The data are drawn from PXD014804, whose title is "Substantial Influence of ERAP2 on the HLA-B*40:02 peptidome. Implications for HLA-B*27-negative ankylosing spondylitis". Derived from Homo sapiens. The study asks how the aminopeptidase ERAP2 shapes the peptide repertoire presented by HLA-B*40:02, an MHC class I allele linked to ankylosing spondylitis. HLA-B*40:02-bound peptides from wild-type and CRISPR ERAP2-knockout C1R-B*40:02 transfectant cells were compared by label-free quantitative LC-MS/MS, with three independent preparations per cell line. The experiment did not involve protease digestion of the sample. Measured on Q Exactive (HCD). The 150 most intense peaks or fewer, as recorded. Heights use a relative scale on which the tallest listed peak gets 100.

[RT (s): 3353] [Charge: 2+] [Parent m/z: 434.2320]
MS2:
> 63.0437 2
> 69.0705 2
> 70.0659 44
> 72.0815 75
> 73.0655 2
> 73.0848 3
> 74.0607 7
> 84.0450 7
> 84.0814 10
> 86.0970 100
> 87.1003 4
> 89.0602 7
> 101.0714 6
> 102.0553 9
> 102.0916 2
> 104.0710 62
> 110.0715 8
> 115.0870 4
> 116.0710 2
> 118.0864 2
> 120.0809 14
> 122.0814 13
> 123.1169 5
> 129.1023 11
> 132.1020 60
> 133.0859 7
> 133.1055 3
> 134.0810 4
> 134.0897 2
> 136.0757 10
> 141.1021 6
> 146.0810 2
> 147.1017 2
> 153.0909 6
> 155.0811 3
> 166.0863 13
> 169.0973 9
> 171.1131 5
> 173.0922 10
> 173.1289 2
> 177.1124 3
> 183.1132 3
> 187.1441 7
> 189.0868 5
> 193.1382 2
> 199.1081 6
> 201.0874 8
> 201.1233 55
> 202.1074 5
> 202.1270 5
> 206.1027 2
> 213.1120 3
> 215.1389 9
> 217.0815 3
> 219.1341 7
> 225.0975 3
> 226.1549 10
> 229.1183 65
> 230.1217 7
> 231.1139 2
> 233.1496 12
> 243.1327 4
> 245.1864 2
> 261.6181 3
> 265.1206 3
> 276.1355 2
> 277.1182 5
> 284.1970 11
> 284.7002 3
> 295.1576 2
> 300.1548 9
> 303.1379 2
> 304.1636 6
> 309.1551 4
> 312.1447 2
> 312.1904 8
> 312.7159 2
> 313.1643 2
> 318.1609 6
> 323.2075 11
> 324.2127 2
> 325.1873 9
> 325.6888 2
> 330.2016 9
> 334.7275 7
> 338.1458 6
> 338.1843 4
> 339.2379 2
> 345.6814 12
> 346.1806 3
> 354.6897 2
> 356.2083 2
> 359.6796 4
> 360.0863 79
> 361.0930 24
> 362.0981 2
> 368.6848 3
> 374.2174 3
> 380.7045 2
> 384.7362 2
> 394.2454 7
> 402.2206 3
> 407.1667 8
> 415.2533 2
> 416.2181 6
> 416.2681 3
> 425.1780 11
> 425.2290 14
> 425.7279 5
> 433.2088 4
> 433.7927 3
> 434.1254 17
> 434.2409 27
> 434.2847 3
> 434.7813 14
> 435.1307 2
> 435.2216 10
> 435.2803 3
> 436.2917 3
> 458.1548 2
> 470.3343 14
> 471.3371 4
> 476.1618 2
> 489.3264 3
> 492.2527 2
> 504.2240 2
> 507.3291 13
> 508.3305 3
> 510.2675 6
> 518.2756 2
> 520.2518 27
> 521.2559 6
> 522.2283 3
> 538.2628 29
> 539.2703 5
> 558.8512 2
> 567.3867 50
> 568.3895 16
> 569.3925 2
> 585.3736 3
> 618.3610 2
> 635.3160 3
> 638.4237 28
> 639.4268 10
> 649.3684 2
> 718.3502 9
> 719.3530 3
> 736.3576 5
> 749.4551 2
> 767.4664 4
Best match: AEHSLPTL
Confidence: 99%
Modifications: none
Elemental formula: C38H62N10O13
Precursor error: -0.4 ppm
Matched intensity: 32%
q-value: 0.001
Protein match: Endothelin-converting enzyme 1 (ECE1, P42892)
Residues: 691-698
Measured neutral mass: 866.449 Da
Order not shown by the fragments: A1-E2
Annotation: y1 at 132.1020 | y2 at 233.1496 | y3 at 330.2016 | b2 at 201.0874 | b3 at 338.1458 | b4 at 425.1780 | b5 at 538.2628 | b6 at 635.3160 | b6++ at 318.1609 | b7 at 736.3576 | b7++ at 368.6848 | y2-H2O at 215.1389 | y3-H2O at 312.1904 | y6-H2O at 649.3684 | y6-H2O++ at 325.1873 | b4-H2O at 407.1667 | b5-H2O at 520.2518 | b6-H2O++ at 309.1551 | b7-H2O at 718.3502 | b7-H2O++ at 359.6796 | a2 at 173.0922 | a5 at 510.2675 | parent-H2O++ at 425.2290 | int(HSL) at 338.1843 | imm. P at 70.0659 | imm. T at 74.0607 | imm. E-H2O at 84.0450 | imm. L/I at 86.0970 | imm. E at 102.0553 | imm. H at 110.0715 | imm. L/I M+1 at 87.1003 | y1 M+1 at 133.1055 | y6-H2O++ M+1 at 325.6888 | parent-H2O++ M+1 at 425.7279 | b5-H2O M+1 at 521.2559 | b5 M+1 at 539.2703 | b7-H2O M+1 at 719.3530
Likely interfering peptide: VEAPPKIL, charge 2, m/z 433.77; its peaks: b2 at 229.1183 | y2 at 245.1864 | b3 at 300.1548 | y4 at 470.3343 | y5 at 567.3867 | y6 at 638.4237 | y7 at 767.4664